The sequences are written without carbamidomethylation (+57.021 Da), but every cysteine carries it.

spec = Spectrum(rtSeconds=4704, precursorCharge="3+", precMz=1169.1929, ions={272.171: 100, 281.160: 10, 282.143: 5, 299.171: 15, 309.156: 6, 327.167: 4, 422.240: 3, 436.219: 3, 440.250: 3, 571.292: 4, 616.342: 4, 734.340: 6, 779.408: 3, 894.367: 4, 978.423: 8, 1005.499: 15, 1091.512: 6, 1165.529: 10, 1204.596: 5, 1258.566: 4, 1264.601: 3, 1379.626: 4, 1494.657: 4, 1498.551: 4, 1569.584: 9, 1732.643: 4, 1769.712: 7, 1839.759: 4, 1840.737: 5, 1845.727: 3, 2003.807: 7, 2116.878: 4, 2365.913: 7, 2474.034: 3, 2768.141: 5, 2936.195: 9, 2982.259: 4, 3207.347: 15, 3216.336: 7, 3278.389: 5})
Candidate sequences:
1. QVAPGATLMYEDILYACDDDVCPEYTKDPR [99%]
Mods: only the fixed ones; Chemical formula: C151H229N37O53S3; Theoretical neutral mass: 3504.5524 Da; Explained intensity: 76%; Bond coverage: 17 of 29; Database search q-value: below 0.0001; Organism: Sordaria macrospora; Order taken from the database: Q1-V2, P4-A6, T7-L8, M9-Y10, E11-I13, C17-D18, P23-E24, T26-D28, P29-R30
Fragment ions:
mz,ion
272.171,y2 +PR
616.342,y5 +TKD
779.408,y6 +Y
1005.499,y8 +PE
1165.529,y9 +C
1264.601,y10 +V
1379.626,y11 +D
1494.657,y12 +D
1769.712,y14 +CD
1840.737,y15 +A
2003.807,y16 +Y
2116.878,y17 +L
2474.034,y20 +EDI
2768.141,y22 +MY
2982.259,y24 +TL
3207.347,y27 +PGA
3278.389,y28 +A
299.171,b3 +QVA
281.160,b3-H2O
282.143,b3-NH3
436.219,b5-NH3
1258.566,b12-H2O
3216.336,b28-H2O
327.167,internal PGAT
440.250,internal PGATL
571.292,internal PGATLM

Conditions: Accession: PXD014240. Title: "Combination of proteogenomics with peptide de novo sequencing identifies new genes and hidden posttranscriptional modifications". Biological source: Sordaria macrospora. Recorded for this sample: strain: R19027 (wild type); genotype: wild type; genome: PRJNA391581; material: mycelium; time: 7 days; medium: BMM liquid medium; method: trypsin digestion, pH 8. Protein digestion was performed with trypsin.